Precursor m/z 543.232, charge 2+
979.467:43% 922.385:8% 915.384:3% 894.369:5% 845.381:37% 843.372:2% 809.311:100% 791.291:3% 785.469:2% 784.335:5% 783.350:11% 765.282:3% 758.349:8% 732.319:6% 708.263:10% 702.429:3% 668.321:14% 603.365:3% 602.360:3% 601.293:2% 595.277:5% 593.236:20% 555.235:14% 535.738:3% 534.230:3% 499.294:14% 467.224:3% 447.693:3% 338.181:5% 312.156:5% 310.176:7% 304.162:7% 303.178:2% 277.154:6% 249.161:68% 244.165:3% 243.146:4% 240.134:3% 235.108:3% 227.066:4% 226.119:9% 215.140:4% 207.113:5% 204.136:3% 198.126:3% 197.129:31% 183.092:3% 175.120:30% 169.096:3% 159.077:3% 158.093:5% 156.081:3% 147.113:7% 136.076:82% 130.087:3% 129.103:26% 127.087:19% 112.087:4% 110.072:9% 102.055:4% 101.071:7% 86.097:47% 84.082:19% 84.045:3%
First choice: YITDC(+57.02)EER
Reliability: confident
Other candidates: none found
Modified residues: carbamidomethylation on C5
Calculated monoisotopic mass: 1084.4495 Da
Explained intensity: 54%
Cleavages seen: 5 of 7
Order not fixed by the main ion series: Y1-I2, C5-E6
Fragment matches: 175.120 -> y1 +R | 304.162 -> y2 +E | 593.236 -> y4 +C(+57.02)E | 708.263 -> y5 +D | 809.311 -> y6 +T | 277.154 -> b2 +YI | 158.093 -> y1-NH3 | 249.161 -> a2 | 534.230 -> parent-H2O(2+) | 197.129 -> int. IT-H2O | 215.140 -> int. IT | 84.045 -> imm E-H2O | 86.097 -> imm L/I | 102.055 -> imm E | 112.087 -> imm R-NH3 | 136.076 -> imm Y

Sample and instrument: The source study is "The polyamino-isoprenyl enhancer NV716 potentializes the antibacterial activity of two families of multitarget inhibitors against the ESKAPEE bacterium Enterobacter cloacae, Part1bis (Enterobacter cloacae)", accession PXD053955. organism=Enterobacter cloacae. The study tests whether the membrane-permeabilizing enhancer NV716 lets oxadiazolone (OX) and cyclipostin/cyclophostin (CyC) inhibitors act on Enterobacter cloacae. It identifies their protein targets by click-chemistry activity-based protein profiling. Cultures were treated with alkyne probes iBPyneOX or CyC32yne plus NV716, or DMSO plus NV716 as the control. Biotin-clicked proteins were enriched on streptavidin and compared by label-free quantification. Conditions of this sample: strain: ATCC 23355; material: cell lysate; extract: streptavidin enrichment of click-labelled proteins. The digesting enzyme was trypsin. Mass spectrometer: Q Exactive Plus. The software merged each recognised isotope cluster into one peak at charge 1.